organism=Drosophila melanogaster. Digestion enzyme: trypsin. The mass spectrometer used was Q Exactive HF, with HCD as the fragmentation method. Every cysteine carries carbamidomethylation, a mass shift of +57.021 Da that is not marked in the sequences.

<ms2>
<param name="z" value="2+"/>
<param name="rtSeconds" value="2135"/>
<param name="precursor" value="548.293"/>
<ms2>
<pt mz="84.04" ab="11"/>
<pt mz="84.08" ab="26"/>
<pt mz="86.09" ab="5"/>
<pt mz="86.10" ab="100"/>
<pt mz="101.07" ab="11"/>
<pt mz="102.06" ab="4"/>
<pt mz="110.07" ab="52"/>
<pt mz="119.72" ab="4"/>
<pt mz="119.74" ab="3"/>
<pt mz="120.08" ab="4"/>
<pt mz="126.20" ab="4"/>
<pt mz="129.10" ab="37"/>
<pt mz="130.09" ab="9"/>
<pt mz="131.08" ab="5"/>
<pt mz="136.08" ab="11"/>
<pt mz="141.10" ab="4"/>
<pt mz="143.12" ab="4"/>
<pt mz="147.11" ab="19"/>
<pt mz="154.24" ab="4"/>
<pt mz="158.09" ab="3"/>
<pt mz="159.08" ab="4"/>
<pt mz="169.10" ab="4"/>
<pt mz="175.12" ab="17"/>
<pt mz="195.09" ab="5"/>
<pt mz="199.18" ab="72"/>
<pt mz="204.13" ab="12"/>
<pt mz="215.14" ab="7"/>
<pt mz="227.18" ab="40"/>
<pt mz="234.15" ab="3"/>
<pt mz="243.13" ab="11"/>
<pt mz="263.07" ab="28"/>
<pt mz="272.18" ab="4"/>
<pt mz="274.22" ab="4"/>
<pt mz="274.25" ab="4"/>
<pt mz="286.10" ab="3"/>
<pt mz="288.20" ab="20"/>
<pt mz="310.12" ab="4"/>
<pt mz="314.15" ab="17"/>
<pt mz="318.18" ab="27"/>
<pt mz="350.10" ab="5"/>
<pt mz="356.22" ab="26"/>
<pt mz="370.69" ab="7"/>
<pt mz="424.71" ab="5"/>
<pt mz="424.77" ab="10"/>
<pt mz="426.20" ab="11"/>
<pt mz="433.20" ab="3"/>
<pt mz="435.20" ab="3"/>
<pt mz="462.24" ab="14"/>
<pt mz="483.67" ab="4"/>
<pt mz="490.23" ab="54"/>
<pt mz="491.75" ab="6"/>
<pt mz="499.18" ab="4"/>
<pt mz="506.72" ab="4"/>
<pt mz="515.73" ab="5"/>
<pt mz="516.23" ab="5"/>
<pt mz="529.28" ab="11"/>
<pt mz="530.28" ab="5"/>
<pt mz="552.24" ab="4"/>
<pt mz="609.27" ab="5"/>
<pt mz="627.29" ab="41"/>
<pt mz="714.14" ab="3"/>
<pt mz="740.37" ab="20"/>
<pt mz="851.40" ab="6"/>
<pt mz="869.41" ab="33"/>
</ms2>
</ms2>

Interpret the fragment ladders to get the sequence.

The precursor is at m/z 548.293, its charge is 2+, and its neutral mass is 1094.571 Da.

y ions read from the C-terminal end; the starting point is water plus a proton (19.018):
y1 147.11: +128.09 = K
y2 204.13: +57.02 = G
y(n) 318.18: +114.05 = possibly N, or G + G
y(n) 433.20: +115.02 = D
y(n) 490.23: +57.03 = G
y(n) 627.29: +137.06 = H
y(n) 740.37: +113.08 = L/I
y(n) 869.41: +129.04 = E
MH+ - last y ion: 226.17 = possibly L/I + L/I

Beginning at a proton (1.007), read the b ions from the N-terminus:
b2 227.18: +226.17 = possibly L/I + L/I
b3 356.22: +129.04 = E

These singly charged ions give only part of the sequence: (226.17 Da)ELHGD(114.05 Da)GK. L stands for leucine or isoleucine, which have the same mass.

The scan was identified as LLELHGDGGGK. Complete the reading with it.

Gap 226.17 -> LL (226.168)
Gap 114.05 -> GG (114.043)
Whole peptide: calculated 1094.572 Da, measured 1094.571.

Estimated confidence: high, 99%
Ion assignments: 84.04 imm(E-H2O) | 84.08 imm(K-NH3) | 86.10 imm(L/I) | 102.06 imm(E) | 110.07 imm(H) | 129.10 y1-H2O+ | 130.09 y1-NH3+ | 147.11 y1+ | 195.09 int. HG | 199.18 a2+ | 204.13 y2+ | 215.14 int. LE-CO | 227.18 b2+ | 243.13 int. LE | 310.12 int. HGD | 314.15 y7++ | 318.18 y4+ | 356.22 b3+ | 370.69 y8++ | 426.20 y9-H2O++ | 433.20 y5+ | 435.20 y9++ | 490.23 y6+ | 491.75 y10++ | 609.27 y7-H2O+ | 627.29 y7+ | 740.37 y8+ | 851.40 y9-H2O+ | 869.41 y9+